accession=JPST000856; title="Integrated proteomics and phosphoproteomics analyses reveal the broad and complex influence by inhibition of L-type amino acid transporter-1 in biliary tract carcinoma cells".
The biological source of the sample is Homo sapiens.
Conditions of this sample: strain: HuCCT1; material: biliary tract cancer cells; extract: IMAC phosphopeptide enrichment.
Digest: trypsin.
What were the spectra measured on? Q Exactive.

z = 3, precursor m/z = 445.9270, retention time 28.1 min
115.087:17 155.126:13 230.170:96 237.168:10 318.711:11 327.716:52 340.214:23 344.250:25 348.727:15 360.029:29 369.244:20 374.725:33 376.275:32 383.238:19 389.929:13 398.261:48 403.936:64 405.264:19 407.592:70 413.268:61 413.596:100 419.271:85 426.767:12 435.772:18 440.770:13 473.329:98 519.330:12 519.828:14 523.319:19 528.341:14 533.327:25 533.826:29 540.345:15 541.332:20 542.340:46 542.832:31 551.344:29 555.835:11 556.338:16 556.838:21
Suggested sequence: [TMT6plex]-RPGRS[Phospho]PK[TMT6plex]
Confidence in the match: 99%
Precursor mass error: +0.2 ppm
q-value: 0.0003
Protein: Serine/threonine-protein kinase PRP4 homolog (PRP4K, Q13523)
Measured neutral mass: 1334.759 Da
Assignments:
ion	m/z
intact tag	230.170
y2^2	237.168
b4-NH3^2	340.214
b4^2	348.727
y1	376.275
b5-H3PO4^2	383.238
precursor-H3PO4^3	413.268
y6-H3PO4^2	426.767
y2	473.329
b3-NH3	523.319
b3	540.345